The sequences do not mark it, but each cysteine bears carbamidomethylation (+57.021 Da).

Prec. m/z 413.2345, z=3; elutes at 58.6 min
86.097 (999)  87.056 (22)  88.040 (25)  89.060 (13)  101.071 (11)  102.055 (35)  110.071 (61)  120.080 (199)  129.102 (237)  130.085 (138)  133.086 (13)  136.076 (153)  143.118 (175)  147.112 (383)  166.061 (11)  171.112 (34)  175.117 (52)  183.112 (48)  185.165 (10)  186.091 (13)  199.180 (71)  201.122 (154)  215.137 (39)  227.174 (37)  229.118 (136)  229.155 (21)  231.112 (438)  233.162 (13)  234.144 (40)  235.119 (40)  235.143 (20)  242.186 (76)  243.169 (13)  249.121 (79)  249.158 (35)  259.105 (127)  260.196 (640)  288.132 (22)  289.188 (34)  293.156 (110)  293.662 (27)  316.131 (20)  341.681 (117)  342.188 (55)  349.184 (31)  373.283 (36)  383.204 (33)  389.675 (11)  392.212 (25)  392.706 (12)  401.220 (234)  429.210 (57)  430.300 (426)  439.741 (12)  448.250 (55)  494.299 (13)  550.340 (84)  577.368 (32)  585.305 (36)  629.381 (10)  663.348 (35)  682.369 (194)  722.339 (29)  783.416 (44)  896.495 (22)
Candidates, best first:
1. IDLLTPHVSSR | secure, 99%
Molecular formula: C54H92N16O17
Cleavages seen: 8 of 10
Protein match: Large ribosomal subunit protein bL19m (IMG1, P25626)
Protein's organism: Saccharomyces cerevisiae
Observed mass: 1236.682 Da
Annotated peaks:
175.117 → y1
349.184 → y3
448.250 → y4
585.305 → y5
293.156 → y5²⁺
682.369 → y6
341.681 → y6²⁺
783.416 → y7
392.212 → y7²⁺
896.495 → y8
229.118 → b2
383.204 → y7-H2O²⁺
439.741 → y8-H2O²⁺
201.122 → a2
86.097 → imm L/I
88.040 → imm D
110.071 → imm H

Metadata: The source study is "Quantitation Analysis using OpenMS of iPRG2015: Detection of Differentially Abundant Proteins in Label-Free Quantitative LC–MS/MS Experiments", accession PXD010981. Taxon: Saccharomyces cerevisiae. Yeast tryptic digest (200 ng) spiked with six protein digests; reduced, iodoacetamide-alkylated, trypsin digested; 110 min C18 nanoLC gradient on Easy-nLC 1000; Q Exactive DDA top-10 HCD, profile mode. Recorded for this sample: strain: S288c (ATCC 204508); material: tryptic digest of whole cells with spiked-in protein digests; spike-in mixture: sample 1. The peptides result from digestion with trypsin. Instrument: Q Exactive, HCD.